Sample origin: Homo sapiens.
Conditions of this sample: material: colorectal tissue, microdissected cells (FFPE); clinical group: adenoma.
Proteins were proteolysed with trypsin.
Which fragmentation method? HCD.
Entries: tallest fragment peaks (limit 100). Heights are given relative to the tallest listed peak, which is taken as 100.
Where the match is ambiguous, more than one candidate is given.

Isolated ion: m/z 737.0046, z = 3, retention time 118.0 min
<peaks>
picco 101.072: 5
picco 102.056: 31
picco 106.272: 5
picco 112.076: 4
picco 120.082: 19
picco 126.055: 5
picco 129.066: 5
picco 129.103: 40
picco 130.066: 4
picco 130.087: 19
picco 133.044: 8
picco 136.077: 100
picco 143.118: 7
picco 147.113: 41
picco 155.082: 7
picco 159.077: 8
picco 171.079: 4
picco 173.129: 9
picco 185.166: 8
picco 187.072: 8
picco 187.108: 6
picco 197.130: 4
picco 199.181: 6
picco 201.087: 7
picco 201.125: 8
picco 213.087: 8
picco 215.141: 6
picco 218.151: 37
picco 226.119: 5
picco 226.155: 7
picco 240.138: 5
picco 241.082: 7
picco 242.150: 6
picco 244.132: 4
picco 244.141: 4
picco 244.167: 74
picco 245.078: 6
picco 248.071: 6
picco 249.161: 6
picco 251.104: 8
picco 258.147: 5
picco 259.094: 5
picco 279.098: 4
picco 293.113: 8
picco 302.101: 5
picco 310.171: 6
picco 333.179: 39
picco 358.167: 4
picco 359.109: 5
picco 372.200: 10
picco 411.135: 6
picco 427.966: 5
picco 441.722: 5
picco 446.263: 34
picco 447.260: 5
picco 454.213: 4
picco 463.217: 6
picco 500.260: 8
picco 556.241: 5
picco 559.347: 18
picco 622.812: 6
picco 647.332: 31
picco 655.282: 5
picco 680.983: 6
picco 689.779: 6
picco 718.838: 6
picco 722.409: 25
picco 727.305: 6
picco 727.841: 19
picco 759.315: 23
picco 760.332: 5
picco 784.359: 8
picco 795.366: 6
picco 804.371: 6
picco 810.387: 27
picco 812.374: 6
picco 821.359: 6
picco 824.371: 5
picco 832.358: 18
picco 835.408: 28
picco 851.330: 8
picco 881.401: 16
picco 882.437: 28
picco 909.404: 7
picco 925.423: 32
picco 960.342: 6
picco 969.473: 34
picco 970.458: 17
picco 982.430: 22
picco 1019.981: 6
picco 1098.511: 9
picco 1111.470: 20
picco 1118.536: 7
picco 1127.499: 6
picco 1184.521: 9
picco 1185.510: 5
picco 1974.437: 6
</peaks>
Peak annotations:
  101.07 immonium Q
  102.06 immonium E
  120.08 immonium F
  129.10 y1-H2O
  130.09 y1-NH3
  133.04 immonium C(cam)
  136.08 immonium Y
  147.11 y1
  159.08 GE-CO internal
  187.07 GE internal
  201.13 y2-NH3
  218.15 y2
  241.08 EE-H2O internal
  248.07 SC[Carbamidomethyl] internal
  251.10 YD-CO internal
  259.09 EE internal
  279.10 YD internal
  302.10 DGE internal
  333.18 y3
  372.20 b3
  411.14 SC[Carbamidomethyl]Y internal
  441.72 y7++
  446.26 y4
  454.21 b7-H2O++
  463.22 b7++
  500.26 b4
  556.24 b9++
  559.35 y5
  647.33 b5
  655.28 b11-H2O++
  722.41 y6
  810.39 b6
  882.44 y7
  925.42 b7
  969.47 y8
  982.43 b8
  1098.51 y9
  1111.47 b9
Top hit: NTRQFYDGEESC[Carbamidomethyl]YIIDAK, probability 0.99
Modified residues: carbamidomethylation on C12; Chemical formula: C95H141N25O34S; Precursor error: +5.7 ppm; Protein's organism: Homo sapiens; Precursor neutral mass: 2207.992 Da; Order taken from the database: N1-R3